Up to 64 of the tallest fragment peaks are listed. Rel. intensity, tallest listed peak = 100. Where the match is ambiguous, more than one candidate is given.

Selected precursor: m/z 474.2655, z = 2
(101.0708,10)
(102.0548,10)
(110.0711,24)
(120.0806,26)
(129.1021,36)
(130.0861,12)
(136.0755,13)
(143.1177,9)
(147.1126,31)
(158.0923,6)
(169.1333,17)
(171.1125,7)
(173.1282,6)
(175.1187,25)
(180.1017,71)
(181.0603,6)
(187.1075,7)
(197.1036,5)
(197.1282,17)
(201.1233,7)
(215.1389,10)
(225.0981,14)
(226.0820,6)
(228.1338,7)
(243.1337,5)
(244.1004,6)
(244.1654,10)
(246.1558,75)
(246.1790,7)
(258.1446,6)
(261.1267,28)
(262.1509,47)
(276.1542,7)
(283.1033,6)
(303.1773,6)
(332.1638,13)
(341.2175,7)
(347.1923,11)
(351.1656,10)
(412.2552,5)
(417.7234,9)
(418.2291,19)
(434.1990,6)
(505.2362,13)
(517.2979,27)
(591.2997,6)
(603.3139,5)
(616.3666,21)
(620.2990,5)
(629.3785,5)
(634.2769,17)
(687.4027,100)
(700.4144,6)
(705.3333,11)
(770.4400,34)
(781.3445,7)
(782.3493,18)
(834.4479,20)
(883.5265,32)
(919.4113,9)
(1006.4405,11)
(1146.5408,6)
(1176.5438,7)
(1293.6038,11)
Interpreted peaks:
ion	m/z
y1 +K	147.1126
y2 +E	276.1542
y3 +A	347.1923
y4 +A	418.2291
y5 +V	517.2979
y6 +V	616.3666
y7 +A	687.4027
y8++ +M(+15.99)	417.7234
b2 +LM(+15.99)	261.1267
b3 +A	332.1638
y1-H2O	129.1021
y1-NH3	130.0861
y2-H2O	258.1446
y8-CH4SO	770.4400
b2-CH4SO	197.1282
internal AVVA	341.2175
immonium E	102.0548
What it could be:
1. LM(+15.99)AVVAAEK: 0.99
Formula: C41H74N10O13S
Calculated monoisotopic mass: 946.5158 Da
Precursor mass error: +0.7 ppm
Share of listed intensity explained: 38%
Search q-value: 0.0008
Residues whose order the peaks leave open: none

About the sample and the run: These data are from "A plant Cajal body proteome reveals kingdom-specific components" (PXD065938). Source species: Nicotiana benthamiana. Sample details: material: leaf nuclear fractions and isolated Cajal bodies; extract: fluorescence-activated sorted nuclei and particles, crosslink reversed; method: label-free, Orbitrap Exploris 480, top20 HCD; pooled peak list. The digestion used trypsin. Where isotope peaks gave a fragment's charge, it was converted to its singly charged m/z.